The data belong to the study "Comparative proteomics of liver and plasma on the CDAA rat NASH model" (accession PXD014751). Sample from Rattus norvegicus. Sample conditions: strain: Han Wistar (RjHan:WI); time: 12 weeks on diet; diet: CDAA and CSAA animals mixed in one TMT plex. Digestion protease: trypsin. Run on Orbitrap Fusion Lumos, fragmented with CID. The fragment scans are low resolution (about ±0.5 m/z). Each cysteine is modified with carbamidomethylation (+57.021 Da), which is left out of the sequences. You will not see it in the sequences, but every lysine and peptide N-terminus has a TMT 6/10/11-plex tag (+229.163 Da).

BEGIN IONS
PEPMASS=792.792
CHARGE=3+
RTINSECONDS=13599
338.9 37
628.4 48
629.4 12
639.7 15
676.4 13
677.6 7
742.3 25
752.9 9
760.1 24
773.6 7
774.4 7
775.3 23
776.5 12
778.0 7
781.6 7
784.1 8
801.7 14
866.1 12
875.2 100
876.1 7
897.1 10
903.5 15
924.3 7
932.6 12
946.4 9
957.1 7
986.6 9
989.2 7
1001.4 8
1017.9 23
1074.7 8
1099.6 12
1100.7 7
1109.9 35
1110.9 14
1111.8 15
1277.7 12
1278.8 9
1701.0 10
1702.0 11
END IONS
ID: LGLDFPNLPYLIDGSRK
Reliability: very high, 99%
Mods: only the fixed ones
Chemical formula: C105[13C]8H180N24[15N]2O29
Monoisotopic mass: 2375.3619 Da
Share of listed intensity explained: 67%
Bonds covered: 10 of 16
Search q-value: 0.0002
Measured neutral mass: 2375.354 Da
Order not fixed by the main ion series: P9-D13, G14-R16
Fragment matches: 676.4 [y(4)]; 338.9 [y(4)^2+]; 1277.7 [y(9)]; 639.7 [y(9)^2+]; 752.9 [y(11)^2+]; 801.7 [y(12)^2+]; 875.2 [y(13)^2+]; 932.6 [y(14)^2+]; 989.2 [y(15)^2+]; 1017.9 [y(16)^2+]; 628.4 [b(4)]; 775.3 [b(5)]; 986.6 [b(7)]; 1099.6 [b(8)]; 1701.0 [b(13)]; 1001.4 [b(16)^2+]; 774.4 [y(5)-NH3]; 866.1 [y(13)-H2O^2+]; 629.4 [b(4) isotope]; 677.6 [y(4) isotope]; 776.5 [b(5) isotope]; 1100.7 [b(8) isotope]; 1278.8 [y(9) isotope]; 1702.0 [b(13) isotope]